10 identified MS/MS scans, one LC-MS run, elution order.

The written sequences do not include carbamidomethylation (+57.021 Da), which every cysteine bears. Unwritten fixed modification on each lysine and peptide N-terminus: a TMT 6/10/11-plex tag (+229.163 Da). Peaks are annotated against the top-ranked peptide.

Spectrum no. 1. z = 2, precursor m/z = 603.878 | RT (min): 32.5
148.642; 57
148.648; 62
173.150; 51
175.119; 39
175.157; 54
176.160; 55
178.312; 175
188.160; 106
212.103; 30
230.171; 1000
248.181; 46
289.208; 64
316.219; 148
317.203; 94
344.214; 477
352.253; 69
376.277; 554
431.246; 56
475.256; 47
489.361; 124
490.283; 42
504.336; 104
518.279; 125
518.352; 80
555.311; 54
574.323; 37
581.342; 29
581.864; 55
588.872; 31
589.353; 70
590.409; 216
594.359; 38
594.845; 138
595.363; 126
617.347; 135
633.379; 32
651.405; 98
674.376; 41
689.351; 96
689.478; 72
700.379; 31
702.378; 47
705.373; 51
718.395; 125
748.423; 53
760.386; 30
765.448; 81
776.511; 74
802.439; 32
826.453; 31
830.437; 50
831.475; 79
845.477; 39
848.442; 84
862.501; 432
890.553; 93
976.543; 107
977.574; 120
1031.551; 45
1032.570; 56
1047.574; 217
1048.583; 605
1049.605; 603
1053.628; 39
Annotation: whole tag = 230.171 | a1 = 289.208 | b1 = 317.203 | y1 = 376.277 | b2 = 431.246 | y2 = 489.361 | a3 = 490.283 | b3 = 518.279 | a4 = 589.353 | y3 = 590.409 | precursor-NH3^2 = 595.363 | b4 = 617.347 | y4 = 689.478 | b5-H2O = 700.379 | b5 = 718.395 | y5 = 776.511 | b6 = 831.475 | y6 = 890.553
Hits:
  SNSVTLK, probability 0.99

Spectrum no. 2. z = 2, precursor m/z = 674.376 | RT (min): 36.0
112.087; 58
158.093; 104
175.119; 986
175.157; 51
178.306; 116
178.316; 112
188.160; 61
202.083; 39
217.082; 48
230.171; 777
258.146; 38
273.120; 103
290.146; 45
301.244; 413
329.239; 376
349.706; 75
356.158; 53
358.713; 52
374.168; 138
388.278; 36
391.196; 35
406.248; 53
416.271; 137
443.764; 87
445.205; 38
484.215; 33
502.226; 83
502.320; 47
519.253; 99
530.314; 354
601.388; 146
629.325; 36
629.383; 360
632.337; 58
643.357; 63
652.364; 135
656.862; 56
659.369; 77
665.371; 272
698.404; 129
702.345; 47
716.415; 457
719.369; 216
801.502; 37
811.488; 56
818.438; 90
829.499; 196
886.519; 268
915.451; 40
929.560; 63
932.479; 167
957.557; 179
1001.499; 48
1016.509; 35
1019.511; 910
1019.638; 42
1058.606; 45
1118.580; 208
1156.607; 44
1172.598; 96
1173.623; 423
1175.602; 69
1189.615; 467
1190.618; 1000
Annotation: imm R-NH3 = 112.087 | y1-NH3 = 158.093 | y1 = 175.119 | int(SN) = 202.083 | int(TD) = 217.082 | whole tag = 230.171 | int(SLG) = 258.146 | y2-NH3 = 273.120 | y2 = 290.146 | a1 = 301.244 | b1 = 329.239 | y3-NH3 = 374.168 | a2 = 388.278 | y3 = 391.196 | b2 = 416.271 | y4-NH3 = 445.205 | y5-NH3 = 502.226 | a3 = 502.320 | y5 = 519.253 | b3 = 530.314 | a4 = 601.388 | b4 = 629.383 | y6 = 632.337 | precursor-H2O^2 = 665.371 | b5-H2O = 698.404 | y7-NH3 = 702.345 | b5 = 716.415 | y7 = 719.369 | a6 = 801.502 | b6-H2O = 811.488 | y8 = 818.438 | b6 = 829.499 | b7 = 886.519 | y9-NH3 = 915.451 | a8 = 929.560 | y9 = 932.479 | b8 = 957.557 | y10-H2O = 1001.499 | y10 = 1019.511 | b9 = 1058.606 | b10-NH3 = 1156.607 | b10 = 1173.623
Hits:
  VSNVSLGATDR, probability 0.99

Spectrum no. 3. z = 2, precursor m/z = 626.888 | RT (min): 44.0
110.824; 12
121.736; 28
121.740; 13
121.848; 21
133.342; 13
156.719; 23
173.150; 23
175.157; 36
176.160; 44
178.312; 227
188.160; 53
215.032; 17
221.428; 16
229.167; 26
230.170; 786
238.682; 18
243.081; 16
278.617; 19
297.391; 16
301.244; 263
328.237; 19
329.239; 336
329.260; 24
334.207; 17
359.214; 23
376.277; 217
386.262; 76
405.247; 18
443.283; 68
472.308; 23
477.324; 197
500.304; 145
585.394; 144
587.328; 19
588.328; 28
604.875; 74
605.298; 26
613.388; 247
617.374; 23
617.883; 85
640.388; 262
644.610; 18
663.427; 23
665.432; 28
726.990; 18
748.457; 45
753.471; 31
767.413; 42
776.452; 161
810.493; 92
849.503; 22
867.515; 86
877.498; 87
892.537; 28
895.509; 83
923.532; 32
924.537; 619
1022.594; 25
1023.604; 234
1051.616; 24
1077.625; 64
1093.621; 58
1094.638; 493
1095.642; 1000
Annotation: whole tag = 230.170 | a1 = 301.244 | b1 = 329.239 | y1 = 376.277 | b2 = 386.262 | b3 = 443.283 | a4 = 472.308 | y2 = 477.324 | b4 = 500.304 | a5 = 585.394 | b5 = 613.388 | precursor-H2O^2 = 617.883 | y3 = 640.388 | a6 = 748.457 | y4 = 753.471 | b6 = 776.452 | y5 = 810.493 | y6-H2O = 849.503 | y6 = 867.515 | b7 = 877.498 | y7 = 924.537
Hits:
  VGGGIYTK, probability 0.99

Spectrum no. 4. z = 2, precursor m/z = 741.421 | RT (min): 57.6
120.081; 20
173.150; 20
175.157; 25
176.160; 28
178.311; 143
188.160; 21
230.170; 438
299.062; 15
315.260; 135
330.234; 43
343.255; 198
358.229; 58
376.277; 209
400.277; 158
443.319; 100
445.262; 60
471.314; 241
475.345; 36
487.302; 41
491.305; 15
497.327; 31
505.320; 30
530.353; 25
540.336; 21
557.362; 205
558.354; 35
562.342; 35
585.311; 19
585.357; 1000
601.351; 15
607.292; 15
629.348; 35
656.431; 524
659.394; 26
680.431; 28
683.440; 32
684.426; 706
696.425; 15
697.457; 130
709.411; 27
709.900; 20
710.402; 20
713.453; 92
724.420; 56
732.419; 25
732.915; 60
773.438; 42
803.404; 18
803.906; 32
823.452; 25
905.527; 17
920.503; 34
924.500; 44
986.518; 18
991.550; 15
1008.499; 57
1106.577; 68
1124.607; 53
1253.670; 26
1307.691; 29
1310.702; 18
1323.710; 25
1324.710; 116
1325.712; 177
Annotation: imm F = 120.081 | whole tag = 230.170 | a1 = 330.234 | b1 = 358.229 | y1 = 376.277 | b2 = 445.262 | y2 = 491.305 | a3 = 530.353 | b3-H2O = 540.336 | y3 = 562.342 | b4 = 659.394 | y4 = 709.411 | precursor-H2O^2 = 732.419 | precursor-NH3^2 = 732.915 | b5 = 773.438 | y5 = 823.452 | b6 = 920.503 | y6 = 924.500 | b7 = 991.550 | b8 = 1106.577 | y8 = 1124.607
Hits:
  QSLTNFADK, probability 0.99

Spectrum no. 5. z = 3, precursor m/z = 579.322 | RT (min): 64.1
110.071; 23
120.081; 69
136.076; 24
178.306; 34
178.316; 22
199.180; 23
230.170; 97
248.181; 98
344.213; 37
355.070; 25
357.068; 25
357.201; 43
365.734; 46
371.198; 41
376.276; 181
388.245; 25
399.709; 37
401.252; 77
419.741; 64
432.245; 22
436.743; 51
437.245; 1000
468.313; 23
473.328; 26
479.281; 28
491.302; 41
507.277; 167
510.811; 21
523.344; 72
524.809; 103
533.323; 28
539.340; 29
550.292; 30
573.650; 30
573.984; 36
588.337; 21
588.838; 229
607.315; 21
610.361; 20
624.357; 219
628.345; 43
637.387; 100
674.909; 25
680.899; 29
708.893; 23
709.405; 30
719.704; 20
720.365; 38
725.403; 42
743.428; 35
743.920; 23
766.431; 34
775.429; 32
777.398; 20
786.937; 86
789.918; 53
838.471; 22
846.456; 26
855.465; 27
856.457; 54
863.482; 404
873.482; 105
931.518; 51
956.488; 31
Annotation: imm F = 120.081 | whole tag = 230.170 | y1 = 376.276 | y5^2 = 432.245 | b5^2 = 437.245 | b2-NH3 = 468.313 | y2 = 523.344 | b7^2 = 550.292 | precursor-NH3^3 = 573.650 | precursor-NH3^3 M+1 = 573.984 | b8^2 = 607.315 | b3-NH3 = 628.345 | y3 = 637.387 | y4 = 766.431 | y5-NH3 = 846.456 | b5-H2O = 855.465 | b5-NH3 = 856.457 | y5 = 863.482 | b5 = 873.482
Hits:
  RVCLDPENFK, probability 0.90

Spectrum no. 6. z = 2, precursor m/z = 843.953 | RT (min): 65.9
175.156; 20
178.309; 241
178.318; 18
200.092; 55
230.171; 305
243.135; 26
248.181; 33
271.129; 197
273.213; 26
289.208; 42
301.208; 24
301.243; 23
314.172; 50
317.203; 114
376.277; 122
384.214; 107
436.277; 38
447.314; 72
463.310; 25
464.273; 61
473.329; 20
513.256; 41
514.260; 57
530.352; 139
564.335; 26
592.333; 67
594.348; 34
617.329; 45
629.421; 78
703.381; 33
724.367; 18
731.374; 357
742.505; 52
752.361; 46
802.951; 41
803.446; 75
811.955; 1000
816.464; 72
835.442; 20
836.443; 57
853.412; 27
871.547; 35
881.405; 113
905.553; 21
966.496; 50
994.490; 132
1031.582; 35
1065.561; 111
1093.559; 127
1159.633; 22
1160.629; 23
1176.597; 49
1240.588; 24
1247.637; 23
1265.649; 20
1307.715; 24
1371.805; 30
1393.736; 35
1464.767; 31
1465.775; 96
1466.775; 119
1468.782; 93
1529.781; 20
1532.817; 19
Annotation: whole tag = 230.171 | a1 = 289.208 | b1 = 317.203 | y1 = 376.277 | a2 = 436.277 | y2 = 447.314 | b2 = 464.273 | y3-CH4SO = 530.352 | a3 = 564.335 | b3 = 592.333 | y3 = 594.348 | y4-CH4SO = 629.421 | a4 = 724.367 | y5-CH4SO = 742.505 | b4 = 752.361 | precursor-CH4SO^2 = 811.955 | precursor-NH3^2 = 835.442 | a5 = 853.412 | y6-CH4SO = 871.547 | b5 = 881.405 | a6 = 966.496 | b6 = 994.490 | y7-CH4SO = 1031.582 | a7 = 1065.561 | b7 = 1093.559 | y8-CH4SO = 1159.633 | y8-CH4SO M+1 = 1160.629 | b8-CH4SO = 1176.597 | b8 = 1240.588 | b9-CH4SO = 1247.637
Hits:
  SFQCELVM[+15.9949]AK, probability 0.99

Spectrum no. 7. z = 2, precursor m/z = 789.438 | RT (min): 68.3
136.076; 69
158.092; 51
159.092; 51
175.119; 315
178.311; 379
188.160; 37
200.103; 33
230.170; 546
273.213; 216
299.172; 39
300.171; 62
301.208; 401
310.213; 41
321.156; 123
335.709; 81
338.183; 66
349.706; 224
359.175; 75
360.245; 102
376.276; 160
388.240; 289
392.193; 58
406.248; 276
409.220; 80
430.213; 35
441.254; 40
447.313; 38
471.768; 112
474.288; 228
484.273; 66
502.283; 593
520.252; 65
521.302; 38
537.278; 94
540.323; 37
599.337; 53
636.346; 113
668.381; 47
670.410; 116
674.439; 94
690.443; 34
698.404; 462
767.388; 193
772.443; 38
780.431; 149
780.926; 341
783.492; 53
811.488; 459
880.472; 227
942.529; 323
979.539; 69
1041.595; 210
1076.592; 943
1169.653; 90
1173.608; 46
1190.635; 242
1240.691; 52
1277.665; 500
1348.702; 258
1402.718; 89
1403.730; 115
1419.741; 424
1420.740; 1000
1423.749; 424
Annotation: imm Y = 136.076 | y1-NH3 = 158.092 | y1 = 175.119 | int(QA) = 200.103 | whole tag = 230.170 | a1 = 273.213 | int(VQA) = 299.172 | b1 = 301.208 | int(PVI) = 310.213 | y2-NH3 = 321.156 | y2 = 338.183 | int(MVQ) = 359.175 | a2 = 360.245 | b2 = 388.240 | y3-NH3 = 392.193 | y3 = 409.220 | int(MVQA) = 430.213 | int(PVIM) = 441.254 | a3 = 474.288 | b3-H2O = 484.273 | b3 = 502.283 | y4-NH3 = 520.252 | y4 = 537.278 | int(PVIMV) = 540.323 | b4 = 599.337 | y5 = 636.346 | int(PVIMVQ) = 668.381 | a5 = 670.410 | b5 = 698.404 | y6 = 767.388 | precursor-H2O^2 = 780.431 | precursor-NH3^2 = 780.926 | a6 = 783.492 | b6 = 811.488 | y7 = 880.472 | b7 = 942.529 | y8 = 979.539 | b8 = 1041.595 | y9 = 1076.592 | b9 = 1169.653 | y10-NH3 = 1173.608 | y10 = 1190.635 | b10 = 1240.691 | y11 = 1277.665
Hits:
  ASNPVIMVQAYR, probability 0.99

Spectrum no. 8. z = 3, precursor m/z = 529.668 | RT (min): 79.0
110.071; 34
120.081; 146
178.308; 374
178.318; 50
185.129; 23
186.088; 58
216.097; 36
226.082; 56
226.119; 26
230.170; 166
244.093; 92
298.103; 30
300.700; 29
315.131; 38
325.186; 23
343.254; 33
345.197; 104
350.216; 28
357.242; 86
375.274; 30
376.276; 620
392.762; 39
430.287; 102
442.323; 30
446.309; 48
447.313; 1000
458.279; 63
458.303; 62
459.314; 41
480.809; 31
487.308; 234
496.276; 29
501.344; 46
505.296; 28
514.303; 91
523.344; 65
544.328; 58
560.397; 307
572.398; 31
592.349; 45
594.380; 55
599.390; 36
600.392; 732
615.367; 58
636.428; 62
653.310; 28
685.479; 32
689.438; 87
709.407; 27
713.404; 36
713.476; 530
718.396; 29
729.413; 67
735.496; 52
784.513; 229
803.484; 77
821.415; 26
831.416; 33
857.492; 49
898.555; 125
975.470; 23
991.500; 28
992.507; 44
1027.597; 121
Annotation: int(LA) = 185.129 | int(AN) = 186.088 | int(NE-CO) = 216.097 | int(NE-H2O) = 226.082 | whole tag = 230.170 | int(NE) = 244.093 | int(ANE) = 315.131 | y1 = 376.276 | y2-NH3 = 430.287 | y2 = 447.313 | a3 = 459.314 | b3 = 487.308 | y3 = 560.397 | a4 = 572.398 | b4 = 600.392 | a5 = 685.479 | y4 = 689.438 | b5 = 713.476 | b6 = 784.513 | y5 = 803.484 | y6-NH3 = 857.492 | b7 = 898.555 | b8 = 1027.597
Hits:
  TGVLLANELAK, probability 0.99
Probable co-eluting peptide: LSNANFDFAK (3+), giving b3 = 544.328 | y3 = 594.380 | b4 = 615.367 | y4 = 709.407 | b5 = 729.413 | b7 = 991.500

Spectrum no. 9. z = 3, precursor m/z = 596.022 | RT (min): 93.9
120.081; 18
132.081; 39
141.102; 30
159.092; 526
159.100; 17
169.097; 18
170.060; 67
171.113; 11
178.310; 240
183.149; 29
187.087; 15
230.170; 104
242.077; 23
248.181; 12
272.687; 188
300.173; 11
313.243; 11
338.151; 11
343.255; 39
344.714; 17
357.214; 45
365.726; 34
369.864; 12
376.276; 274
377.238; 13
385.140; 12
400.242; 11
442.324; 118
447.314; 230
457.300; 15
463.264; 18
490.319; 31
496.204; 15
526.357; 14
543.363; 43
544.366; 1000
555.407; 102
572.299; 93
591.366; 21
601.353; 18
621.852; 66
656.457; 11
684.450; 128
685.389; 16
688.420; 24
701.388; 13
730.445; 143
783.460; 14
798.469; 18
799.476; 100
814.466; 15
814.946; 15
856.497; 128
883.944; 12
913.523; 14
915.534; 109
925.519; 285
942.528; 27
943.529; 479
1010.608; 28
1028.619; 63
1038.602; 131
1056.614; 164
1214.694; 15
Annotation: int(PA-CO) = 141.102 | imm W = 159.092 | int(PA) = 169.097 | whole tag = 230.170 | y3^2 = 272.687 | int(IW) = 300.173 | b1 = 343.255 | y4-NH3^2 = 357.214 | y4^2 = 365.726 | y1 = 376.276 | b2 = 442.324 | y2 = 447.314 | y3-H2O = 526.357 | y3 = 544.366 | b3 = 555.407 | a4 = 656.457 | b4 = 684.450 | y4 = 730.445 | b5 = 799.476 | b6 = 856.497 | a7 = 915.534 | b7-H2O = 925.519 | b7 = 943.529 | a8 = 1028.619 | b8-H2O = 1038.602 | b8 = 1056.614
Hits:
  LVLEDGSIWPAK, probability 0.99

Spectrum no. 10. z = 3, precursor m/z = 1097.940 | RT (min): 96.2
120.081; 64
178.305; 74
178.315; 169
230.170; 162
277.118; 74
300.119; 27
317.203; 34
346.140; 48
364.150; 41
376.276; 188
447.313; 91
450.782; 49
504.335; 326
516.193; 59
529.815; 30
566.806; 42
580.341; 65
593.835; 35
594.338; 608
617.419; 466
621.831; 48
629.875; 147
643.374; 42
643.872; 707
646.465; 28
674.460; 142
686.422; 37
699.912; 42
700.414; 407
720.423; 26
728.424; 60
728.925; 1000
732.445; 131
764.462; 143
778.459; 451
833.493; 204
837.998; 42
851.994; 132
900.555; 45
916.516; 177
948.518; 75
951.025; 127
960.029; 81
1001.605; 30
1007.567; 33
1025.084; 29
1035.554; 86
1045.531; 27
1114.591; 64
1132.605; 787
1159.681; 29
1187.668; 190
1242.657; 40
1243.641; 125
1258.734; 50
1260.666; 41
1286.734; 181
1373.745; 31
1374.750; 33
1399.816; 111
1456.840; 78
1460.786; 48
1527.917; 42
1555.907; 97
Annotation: imm F = 120.081 | whole tag = 230.170 | int(FE) = 277.118 | int(PSD) = 300.119 | b1 = 317.203 | int(FES-H2O) = 346.140 | int(FES) = 364.150 | y1 = 376.276 | y2 = 447.313 | b4^2 = 450.782 | y3 = 504.335 | int(PSDTD) = 516.193 | b6^2 = 529.815 | y9^2 = 566.806 | b7^2 = 594.338 | y4 = 617.419 | y10-H2O^2 = 621.831 | b8^2 = 643.872 | a2 = 646.465 | b2 = 674.460 | b9^2 = 700.414 | b10^2 = 728.925 | y5 = 732.445 | b11^2 = 778.459 | y6 = 833.493 | b12^2 = 851.994 | b4 = 900.555 | b13^2 = 916.516 | y7 = 948.518 | b14-H2O^2 = 951.025 | b14^2 = 960.029 | b5 = 1001.605 | b15-H2O^2 = 1007.567 | y8 = 1035.554 | y9-H2O = 1114.591 | y9 = 1132.605 | a7 = 1159.681 | b7 = 1187.668 | y10-H2O = 1242.657 | y10-NH3 = 1243.641 | a8 = 1258.734 | y10 = 1260.666 | b8 = 1286.734 | y11 = 1373.745 | y11 M+1 = 1374.750 | b9 = 1399.816 | b10 = 1456.840 | y12 = 1460.786 | a11 = 1527.917 | b11 = 1555.907
Hits:
  SKPETGEVIGVFESLQPSDTDLGAK, probability 0.99

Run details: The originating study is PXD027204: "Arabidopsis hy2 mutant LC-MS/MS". Derived from Arabidopsis thaliana. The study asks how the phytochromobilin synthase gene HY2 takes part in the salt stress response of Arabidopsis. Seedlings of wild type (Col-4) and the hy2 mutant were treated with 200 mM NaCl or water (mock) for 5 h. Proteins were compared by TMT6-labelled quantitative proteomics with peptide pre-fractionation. Sample details: strain: Col-4; material: seedlings; genotype: wild type; medium: half-strength Murashige and Skoog, 1% sucrose, agar; fraction: 5. Proteolytic enzyme: trypsin. Tandem mass spectra were obtained on Orbitrap Fusion Lumos by means of HCD fragmentation.